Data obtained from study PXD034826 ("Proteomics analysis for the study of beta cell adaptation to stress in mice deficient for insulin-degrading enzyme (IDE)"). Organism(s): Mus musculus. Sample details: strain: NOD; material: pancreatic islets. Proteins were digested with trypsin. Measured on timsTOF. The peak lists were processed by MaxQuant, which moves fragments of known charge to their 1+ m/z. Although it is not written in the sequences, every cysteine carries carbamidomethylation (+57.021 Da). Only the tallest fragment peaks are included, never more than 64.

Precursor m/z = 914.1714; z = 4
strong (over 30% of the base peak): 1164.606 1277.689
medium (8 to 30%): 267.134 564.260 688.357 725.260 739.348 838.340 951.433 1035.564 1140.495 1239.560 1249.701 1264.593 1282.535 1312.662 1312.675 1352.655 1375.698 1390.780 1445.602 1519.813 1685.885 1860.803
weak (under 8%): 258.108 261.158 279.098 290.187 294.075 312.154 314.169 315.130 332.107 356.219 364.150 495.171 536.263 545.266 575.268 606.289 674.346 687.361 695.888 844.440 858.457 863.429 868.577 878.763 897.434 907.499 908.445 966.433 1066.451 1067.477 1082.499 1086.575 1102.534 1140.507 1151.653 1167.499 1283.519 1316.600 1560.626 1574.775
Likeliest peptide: no peptide assigned
Observed mass: 3652.656 Da